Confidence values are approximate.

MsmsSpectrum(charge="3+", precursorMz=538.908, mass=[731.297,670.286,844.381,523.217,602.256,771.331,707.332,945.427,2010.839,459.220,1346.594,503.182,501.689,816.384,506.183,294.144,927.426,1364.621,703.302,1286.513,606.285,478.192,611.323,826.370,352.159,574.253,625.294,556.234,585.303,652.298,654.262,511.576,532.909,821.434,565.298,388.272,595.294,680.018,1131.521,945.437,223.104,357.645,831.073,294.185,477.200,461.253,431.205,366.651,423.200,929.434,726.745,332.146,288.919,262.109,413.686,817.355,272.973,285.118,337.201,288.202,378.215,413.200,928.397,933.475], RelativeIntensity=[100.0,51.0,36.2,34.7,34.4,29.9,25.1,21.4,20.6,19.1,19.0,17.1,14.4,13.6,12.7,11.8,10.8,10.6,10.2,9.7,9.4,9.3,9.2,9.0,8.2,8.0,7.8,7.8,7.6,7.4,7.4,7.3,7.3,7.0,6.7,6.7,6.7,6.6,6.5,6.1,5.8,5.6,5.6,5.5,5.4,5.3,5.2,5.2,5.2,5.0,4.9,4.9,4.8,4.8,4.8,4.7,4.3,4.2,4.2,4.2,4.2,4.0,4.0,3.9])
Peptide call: SYDHVELTFNDM[Oxidation]K
ID confidence: near certain
Other candidates: nothing close
PTMs: oxidation on M12
Elemental formula: C70H103N17O25S
Order not fixed by the main ion series: S1-Y2, N10-D11, M12-K13
Identified fragments:
- a2, 223.104
- y4^2, 262.109
- y2, 294.144
- int(DHV), 352.159
- b7-H2O^2, 413.686
- y4-CH4SO, 459.220
- int(TFND), 478.192
- b4, 503.182
- y4-NH3, 506.183
- y4, 523.217
- precursor-H2O^3, 532.909
- b5, 602.256
- y5-CH4SO, 606.285
- y10^2, 625.294
- y5, 670.286
- a6, 703.302
- y6-CH4SO, 707.332
- b6, 731.297
- y6, 771.331
- a7, 816.384
- b7-H2O, 826.370
- b7, 844.381
- b8-H2O, 927.426
- b8, 945.427
- y11-H2O, 1346.594
- y11, 1364.621

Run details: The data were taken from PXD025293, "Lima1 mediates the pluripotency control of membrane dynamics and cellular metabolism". The specimen is from Mus musculus. Sample details: treatment: proximity-dependent biotinylation of Lima1 interactors; extract: anti-biotin antibody enrichment of biotinylated peptides. The digest was prepared with trypsin. Instrument | timsTOF Pro. Fragments with a clear isotope pattern were recalculated as singly charged ions.